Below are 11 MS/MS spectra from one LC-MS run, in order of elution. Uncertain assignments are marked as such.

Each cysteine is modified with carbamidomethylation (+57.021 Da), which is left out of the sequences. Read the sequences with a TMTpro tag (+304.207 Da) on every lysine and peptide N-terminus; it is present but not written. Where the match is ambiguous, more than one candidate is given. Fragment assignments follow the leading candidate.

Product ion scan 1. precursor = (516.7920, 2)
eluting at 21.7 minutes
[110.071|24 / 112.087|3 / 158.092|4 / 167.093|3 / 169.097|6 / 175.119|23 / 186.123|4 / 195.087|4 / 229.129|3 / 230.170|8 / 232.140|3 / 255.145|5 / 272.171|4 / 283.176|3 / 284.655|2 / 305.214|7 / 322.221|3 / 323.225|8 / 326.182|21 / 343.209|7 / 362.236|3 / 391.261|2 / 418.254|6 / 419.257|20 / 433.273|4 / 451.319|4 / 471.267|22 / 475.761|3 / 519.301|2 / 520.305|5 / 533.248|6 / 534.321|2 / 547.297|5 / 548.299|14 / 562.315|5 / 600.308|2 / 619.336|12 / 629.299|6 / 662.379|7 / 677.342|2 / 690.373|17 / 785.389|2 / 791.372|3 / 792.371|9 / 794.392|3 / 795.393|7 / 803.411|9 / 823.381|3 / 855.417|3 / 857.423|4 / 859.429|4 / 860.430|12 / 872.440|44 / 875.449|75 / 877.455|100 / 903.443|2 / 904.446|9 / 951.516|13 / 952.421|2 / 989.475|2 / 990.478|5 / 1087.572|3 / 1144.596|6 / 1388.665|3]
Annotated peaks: {"175.119": "y1", "343.209": "y3", "471.267": "y5", "600.308": "y6", "362.236": "b1", "433.273": "b2", "562.315": "b3", "619.336": "b4", "690.373": "b5", "158.092": "y1-NH3", "229.129": "y2-NH3", "326.182": "y3-NH3", "534.321": "a3", "662.379": "a5", "112.087": "imm. R-NH3", "305.214": "intact tag"}
Proposed peptides: {"GAEGAPAR": "confident"}
Mass error: +1.0 ppm
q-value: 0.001
Organism: Mus musculus
Neutral mass: 1031.569 Da

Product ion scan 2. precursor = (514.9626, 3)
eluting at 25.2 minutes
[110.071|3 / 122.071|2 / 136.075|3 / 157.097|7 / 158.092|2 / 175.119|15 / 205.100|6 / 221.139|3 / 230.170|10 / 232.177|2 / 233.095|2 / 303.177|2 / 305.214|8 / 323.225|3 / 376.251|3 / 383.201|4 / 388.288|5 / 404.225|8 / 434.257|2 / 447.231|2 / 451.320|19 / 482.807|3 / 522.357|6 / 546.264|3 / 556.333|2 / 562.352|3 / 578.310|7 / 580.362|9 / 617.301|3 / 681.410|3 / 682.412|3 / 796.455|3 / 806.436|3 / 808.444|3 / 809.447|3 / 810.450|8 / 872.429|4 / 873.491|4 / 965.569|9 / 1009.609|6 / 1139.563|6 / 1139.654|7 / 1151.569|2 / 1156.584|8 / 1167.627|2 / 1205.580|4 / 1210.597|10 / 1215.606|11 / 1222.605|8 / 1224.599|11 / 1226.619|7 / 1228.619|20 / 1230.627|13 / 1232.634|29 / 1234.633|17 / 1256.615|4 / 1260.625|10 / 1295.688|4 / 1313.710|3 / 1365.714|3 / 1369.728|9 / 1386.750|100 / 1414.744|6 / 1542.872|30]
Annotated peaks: {"175.119": "y1", "303.177": "y2", "404.225": "y3", "965.569": "y5", "1167.627": "y7", "376.251": "b1", "578.310": "b3", "1139.654": "b5", "158.092": "y1-NH3", "1542.872": "p", "305.214": "intact tag"}
Proposed peptides: {"ASDKETQR": "fairly confident"}
Mass error: +0.1 ppm
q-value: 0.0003
Organism: Mus musculus
Neutral mass: 1541.866 Da

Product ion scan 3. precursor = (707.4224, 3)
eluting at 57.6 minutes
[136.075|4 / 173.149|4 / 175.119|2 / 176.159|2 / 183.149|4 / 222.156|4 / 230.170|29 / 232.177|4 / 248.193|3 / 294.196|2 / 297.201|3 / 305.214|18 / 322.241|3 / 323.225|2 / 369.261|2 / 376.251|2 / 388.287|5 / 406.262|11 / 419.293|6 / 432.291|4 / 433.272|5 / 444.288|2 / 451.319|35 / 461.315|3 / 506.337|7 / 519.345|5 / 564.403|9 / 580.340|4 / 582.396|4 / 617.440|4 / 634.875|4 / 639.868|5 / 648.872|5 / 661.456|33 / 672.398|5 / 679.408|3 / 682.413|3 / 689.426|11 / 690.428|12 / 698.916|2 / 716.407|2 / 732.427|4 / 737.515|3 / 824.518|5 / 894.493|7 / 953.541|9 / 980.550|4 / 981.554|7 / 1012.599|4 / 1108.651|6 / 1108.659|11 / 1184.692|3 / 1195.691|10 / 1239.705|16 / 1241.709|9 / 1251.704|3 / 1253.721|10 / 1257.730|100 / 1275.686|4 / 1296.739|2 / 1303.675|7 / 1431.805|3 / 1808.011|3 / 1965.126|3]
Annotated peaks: {"451.319": "y1", "564.403": "y2", "661.456": "y3", "824.518": "y4", "1012.599": "y6", "737.515": "b1", "369.261": "b1(2+)", "1108.659": "b4", "1195.691": "b5", "1296.739": "b6", "648.872": "b6(2+)", "639.868": "b6-H2O(2+)", "136.075": "imm. Y", "305.214": "intact tag"}
Proposed peptides: {"KQQDSTYPIK": "confident"}
Mass error: -0.2 ppm
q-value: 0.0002
Organism: Mus musculus
Neutral mass: 2119.245 Da

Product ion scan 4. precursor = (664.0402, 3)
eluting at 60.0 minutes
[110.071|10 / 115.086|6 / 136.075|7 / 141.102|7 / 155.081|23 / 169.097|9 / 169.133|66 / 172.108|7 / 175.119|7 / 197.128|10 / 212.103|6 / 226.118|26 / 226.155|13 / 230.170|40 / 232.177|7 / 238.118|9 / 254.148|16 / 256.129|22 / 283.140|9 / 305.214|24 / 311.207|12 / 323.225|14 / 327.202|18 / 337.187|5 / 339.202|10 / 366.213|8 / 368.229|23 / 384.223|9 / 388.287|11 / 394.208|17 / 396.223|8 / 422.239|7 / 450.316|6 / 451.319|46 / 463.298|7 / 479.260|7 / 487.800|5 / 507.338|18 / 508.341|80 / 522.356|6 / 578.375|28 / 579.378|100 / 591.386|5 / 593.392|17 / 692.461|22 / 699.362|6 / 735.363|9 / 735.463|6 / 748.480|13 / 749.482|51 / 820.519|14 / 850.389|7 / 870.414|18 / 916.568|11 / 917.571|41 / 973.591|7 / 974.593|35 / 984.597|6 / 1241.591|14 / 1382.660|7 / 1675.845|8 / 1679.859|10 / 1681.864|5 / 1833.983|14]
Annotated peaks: {"451.319": "y1", "522.356": "y2", "593.392": "y3", "735.363": "b3", "850.389": "b4", "699.362": "b6(2+)", "463.298": "a1", "305.214": "intact tag"}
Proposed peptides: {"WEDDKDAAK": "fairly confident"}
Mass error: -0.1 ppm
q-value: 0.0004
Organism: Mus musculus
Neutral mass: 1989.099 Da

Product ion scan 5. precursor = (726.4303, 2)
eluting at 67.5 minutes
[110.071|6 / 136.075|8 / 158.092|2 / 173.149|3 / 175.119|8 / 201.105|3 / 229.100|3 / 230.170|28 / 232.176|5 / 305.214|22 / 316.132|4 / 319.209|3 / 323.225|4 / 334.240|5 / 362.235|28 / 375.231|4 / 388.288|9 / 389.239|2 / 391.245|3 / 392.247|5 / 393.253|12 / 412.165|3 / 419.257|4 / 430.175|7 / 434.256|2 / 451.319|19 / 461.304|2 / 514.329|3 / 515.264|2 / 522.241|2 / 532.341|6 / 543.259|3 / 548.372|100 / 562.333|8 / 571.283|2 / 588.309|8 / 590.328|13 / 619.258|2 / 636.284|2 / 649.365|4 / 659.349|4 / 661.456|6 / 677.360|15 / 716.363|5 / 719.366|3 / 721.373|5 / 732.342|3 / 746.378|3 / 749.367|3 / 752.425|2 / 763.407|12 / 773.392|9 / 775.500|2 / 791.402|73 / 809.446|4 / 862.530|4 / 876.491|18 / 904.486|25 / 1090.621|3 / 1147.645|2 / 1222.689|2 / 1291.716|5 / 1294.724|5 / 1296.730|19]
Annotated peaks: {"451.319": "y1", "548.372": "y2", "661.456": "y3", "775.500": "y4", "862.530": "y5", "1090.621": "y7", "362.235": "b1", "590.328": "b3", "677.360": "b4", "791.402": "b5", "904.486": "b6", "659.349": "b4-H2O", "773.392": "b5-H2O", "334.240": "a1", "562.333": "a3", "649.365": "a4", "763.407": "a5", "876.491": "a6", "201.105": "internal PM-CO", "229.100": "internal PM", "316.132": "internal PMS", "430.175": "internal PMSN", "543.259": "internal PMSNI", "305.214": "intact tag"}
Proposed peptides: {"GPMSNIPK": "confident"}
Mass error: -0.2 ppm
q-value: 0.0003
Organism: Mus musculus
Neutral mass: 1450.846 Da

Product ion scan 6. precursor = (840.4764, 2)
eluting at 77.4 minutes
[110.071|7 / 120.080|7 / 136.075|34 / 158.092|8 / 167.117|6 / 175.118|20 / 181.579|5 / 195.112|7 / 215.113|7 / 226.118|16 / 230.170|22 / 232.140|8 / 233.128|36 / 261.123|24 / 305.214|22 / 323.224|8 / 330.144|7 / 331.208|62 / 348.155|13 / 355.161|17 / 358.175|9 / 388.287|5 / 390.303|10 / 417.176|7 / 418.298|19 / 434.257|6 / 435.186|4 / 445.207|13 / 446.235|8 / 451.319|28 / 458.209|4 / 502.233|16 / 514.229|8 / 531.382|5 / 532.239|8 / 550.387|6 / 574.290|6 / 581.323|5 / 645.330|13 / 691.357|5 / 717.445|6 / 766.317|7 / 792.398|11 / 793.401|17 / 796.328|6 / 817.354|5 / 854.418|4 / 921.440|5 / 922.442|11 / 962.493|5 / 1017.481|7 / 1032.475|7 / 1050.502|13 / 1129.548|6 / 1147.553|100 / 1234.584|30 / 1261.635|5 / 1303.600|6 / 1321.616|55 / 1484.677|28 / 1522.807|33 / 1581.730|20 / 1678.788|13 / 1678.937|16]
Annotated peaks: {"451.319": "y1", "550.387": "y2", "434.257": "b1", "691.357": "b3", "854.418": "b4", "1017.481": "b5", "136.075": "imm. Y", "305.214": "intact tag"}
Proposed peptides: {"EQEYYLVK": "fairly confident"}
Mass error: -2.7 ppm
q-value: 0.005
Organism: Mus musculus
Neutral mass: 1678.938 Da

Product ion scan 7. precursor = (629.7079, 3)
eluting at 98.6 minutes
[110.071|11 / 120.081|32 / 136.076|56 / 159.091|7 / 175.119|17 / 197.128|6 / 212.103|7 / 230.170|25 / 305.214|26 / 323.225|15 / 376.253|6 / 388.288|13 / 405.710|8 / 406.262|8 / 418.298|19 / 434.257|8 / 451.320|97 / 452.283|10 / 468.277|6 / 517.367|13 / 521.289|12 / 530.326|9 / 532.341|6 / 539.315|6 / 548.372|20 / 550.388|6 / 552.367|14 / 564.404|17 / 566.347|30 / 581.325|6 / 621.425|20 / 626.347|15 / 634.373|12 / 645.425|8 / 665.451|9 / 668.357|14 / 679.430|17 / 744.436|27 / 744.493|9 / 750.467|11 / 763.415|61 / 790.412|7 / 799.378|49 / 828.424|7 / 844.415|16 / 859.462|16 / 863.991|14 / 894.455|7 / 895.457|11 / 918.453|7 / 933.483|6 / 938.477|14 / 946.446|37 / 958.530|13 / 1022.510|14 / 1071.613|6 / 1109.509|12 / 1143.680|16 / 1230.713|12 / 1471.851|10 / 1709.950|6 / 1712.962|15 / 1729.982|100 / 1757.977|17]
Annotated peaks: {"175.119": "y1", "744.436": "y6", "859.462": "y7", "958.530": "y8", "1071.613": "y9", "1143.680": "b7", "1230.713": "b8", "1471.851": "b10", "305.214": "intact tag"}
Proposed peptides: {"RLNQLVDSLQQLR": "fairly confident"}
Mass error: -0.2 ppm
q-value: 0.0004
Organism: Mus musculus
Neutral mass: 1886.102 Da

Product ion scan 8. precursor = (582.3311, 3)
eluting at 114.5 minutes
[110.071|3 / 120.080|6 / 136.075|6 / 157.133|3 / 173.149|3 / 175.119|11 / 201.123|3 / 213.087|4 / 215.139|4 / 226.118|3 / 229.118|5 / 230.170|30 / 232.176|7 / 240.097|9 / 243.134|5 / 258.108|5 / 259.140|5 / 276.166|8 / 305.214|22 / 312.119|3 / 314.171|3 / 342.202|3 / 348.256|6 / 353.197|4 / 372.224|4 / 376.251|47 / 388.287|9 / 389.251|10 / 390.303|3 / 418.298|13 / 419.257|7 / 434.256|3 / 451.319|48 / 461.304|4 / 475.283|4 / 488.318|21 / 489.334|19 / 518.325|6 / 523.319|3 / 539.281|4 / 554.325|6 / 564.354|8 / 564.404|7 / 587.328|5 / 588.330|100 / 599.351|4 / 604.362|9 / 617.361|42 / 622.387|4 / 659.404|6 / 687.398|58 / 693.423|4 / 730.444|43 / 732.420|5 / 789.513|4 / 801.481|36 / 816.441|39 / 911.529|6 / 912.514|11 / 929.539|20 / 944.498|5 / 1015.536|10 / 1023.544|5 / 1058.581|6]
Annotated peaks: {"175.119": "y1", "276.166": "y2", "389.251": "y3", "488.318": "y4", "617.361": "y5", "730.444": "y6", "801.481": "y7", "929.539": "y8", "1058.581": "y9", "376.251": "b1", "588.330": "b3", "687.398": "b4", "816.441": "b5", "944.498": "b6", "1015.536": "b7", "259.140": "y2-NH3", "372.224": "y3-NH3", "599.351": "y5-H2O", "911.529": "y8-H2O", "912.514": "y8-NH3", "348.256": "a1", "659.404": "a4", "201.123": "internal VE-CO", "213.087": "internal PD", "215.139": "internal LT", "229.118": "internal VE", "240.097": "internal EQ-H2O", "243.134": "internal IE", "258.108": "internal EQ", "314.171": "internal AIE", "342.202": "internal IEV", "305.214": "intact tag"}
Proposed peptides: {"APDVEQAIEVLTR": "confident"}
Mass error: +1.3 ppm
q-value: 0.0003
Organism: Mus musculus
Neutral mass: 1743.971 Da

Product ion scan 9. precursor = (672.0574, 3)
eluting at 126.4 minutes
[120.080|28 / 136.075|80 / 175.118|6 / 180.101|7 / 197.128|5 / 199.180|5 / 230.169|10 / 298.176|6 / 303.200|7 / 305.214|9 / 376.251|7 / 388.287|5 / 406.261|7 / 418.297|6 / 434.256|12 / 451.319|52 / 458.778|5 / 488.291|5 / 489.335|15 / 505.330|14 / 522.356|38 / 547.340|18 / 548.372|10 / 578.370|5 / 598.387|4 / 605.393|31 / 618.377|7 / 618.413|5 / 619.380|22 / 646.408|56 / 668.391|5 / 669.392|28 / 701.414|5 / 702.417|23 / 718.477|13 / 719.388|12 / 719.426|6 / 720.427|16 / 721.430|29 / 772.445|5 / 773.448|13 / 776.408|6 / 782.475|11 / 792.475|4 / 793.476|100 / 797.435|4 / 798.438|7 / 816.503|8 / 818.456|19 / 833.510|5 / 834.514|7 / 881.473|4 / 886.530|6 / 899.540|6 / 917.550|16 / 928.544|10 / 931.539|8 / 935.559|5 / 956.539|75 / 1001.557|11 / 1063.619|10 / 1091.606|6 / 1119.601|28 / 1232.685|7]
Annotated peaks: {"451.319": "y1", "522.356": "y2", "669.392": "y3", "782.475": "y4", "434.256": "b1", "547.340": "b2", "646.408": "b3", "793.476": "b4", "956.539": "b5", "1119.601": "b6", "1232.685": "b7", "505.330": "y2-NH3", "605.393": "y3-CH4SO", "718.477": "y4-CH4SO", "406.261": "a1", "618.413": "a3", "928.544": "a5", "1091.606": "a6", "120.080": "imm. F", "136.075": "imm. Y", "305.214": "intact tag"}
Proposed peptides: {"ELVFYYLIM[Oxidation]AK": "confident"}
Mass error: -0.1 ppm
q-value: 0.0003
Organism: Bos taurus
Neutral mass: 2013.150 Da

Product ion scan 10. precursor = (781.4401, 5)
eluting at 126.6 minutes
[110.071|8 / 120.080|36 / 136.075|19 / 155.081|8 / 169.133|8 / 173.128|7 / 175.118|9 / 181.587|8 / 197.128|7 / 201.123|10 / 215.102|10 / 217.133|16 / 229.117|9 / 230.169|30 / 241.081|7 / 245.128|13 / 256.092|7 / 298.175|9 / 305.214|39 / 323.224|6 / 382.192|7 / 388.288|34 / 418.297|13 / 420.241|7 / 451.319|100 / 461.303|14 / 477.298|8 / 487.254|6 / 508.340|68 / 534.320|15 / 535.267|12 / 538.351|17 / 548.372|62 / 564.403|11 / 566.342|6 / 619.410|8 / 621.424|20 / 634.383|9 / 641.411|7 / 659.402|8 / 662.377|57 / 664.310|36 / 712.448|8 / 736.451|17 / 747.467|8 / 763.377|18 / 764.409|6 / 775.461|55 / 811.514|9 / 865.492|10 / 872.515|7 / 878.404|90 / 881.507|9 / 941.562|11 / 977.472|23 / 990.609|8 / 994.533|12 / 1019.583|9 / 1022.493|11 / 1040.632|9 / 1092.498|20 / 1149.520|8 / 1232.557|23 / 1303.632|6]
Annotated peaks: {"451.319": "y1", "548.372": "y2", "477.298": "b2", "534.320": "b3", "662.377": "b4", "775.461": "b5", "872.515": "b6", "1019.583": "b7", "659.402": "y3-NH3", "634.383": "a4", "747.467": "a5", "487.254": "internal PFLE", "619.410": "internal SVK", "120.080": "imm. F", "305.214": "intact tag"}
Proposed peptides: {"TAGQLPFLEGEIFDSVKPGLSAFVDQPK": "fairly confident"}
Mass error: -0.3 ppm
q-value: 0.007
Organism: Mus musculus
Neutral mass: 3902.164 Da

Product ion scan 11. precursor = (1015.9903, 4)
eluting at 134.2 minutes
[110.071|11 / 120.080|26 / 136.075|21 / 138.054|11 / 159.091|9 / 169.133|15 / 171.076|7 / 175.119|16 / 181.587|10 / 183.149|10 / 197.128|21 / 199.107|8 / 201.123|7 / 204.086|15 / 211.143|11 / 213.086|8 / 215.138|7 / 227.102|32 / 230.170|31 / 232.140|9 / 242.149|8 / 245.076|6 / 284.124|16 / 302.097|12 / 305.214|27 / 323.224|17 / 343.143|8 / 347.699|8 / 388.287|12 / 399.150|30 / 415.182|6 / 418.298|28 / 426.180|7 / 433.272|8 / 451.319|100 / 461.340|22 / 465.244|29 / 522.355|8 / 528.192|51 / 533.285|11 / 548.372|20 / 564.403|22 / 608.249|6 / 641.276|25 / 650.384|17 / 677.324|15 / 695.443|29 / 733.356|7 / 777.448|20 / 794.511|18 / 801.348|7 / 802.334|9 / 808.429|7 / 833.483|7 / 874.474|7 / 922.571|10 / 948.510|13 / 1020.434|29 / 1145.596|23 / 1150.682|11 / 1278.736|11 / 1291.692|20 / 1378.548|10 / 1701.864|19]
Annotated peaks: {"175.119": "y1", "533.285": "y4", "874.474": "y7", "1145.596": "y10", "1701.864": "y15", "465.244": "b1", "677.324": "b3", "1020.434": "b7", "948.510": "y17-H2O(2+)", "305.214": "intact tag"}
Proposed peptides: {"CPDGGDNPDSSNTALNMPVIPMNTIAEAVIEMINR": "tentative"}
Neutral mass: 4059.932 Da

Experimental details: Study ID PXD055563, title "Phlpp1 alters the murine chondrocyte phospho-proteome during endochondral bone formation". The sample is from Mus musculus. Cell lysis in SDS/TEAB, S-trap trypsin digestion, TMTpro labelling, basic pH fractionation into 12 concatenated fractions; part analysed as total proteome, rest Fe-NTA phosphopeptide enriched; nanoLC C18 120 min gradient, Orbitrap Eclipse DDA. Recorded for this sample: material: chondrocytes; extract: total protein (unenriched); fraction: 01. enzyme=trypsin.